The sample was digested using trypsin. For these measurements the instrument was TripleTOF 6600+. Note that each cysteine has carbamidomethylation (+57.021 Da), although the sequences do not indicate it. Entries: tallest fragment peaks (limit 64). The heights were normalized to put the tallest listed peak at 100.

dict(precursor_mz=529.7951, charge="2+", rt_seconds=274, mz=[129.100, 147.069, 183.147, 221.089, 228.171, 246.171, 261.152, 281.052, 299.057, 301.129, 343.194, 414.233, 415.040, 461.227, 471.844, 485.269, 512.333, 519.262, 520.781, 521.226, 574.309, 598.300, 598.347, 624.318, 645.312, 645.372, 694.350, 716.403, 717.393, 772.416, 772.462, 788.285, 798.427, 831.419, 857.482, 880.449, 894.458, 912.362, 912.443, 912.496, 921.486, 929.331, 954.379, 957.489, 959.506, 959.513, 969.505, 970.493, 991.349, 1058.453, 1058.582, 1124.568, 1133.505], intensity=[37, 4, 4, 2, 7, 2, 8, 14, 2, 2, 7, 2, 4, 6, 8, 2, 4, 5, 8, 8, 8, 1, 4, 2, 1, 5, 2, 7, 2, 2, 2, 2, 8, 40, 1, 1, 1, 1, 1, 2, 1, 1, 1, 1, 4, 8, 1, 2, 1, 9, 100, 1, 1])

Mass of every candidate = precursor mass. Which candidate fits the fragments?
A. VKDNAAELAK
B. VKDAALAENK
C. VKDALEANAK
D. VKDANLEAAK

Candidate B: VKDAALAENK.

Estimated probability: 99%
Peaks accounted for: y2 = 261.152, y4 = 461.227, y5 = 574.309, y7 = 716.403, y8 = 831.419, y9 = 959.513, b2 = 228.171, b3 = 343.194, b4 = 414.233, b5 = 485.269, b6 = 598.347, b8 = 798.427, b9 = 912.496, y1-H2O = 129.100, b9-H2O = 894.458, precursor-H2O++ = 520.781, precursor = 1058.582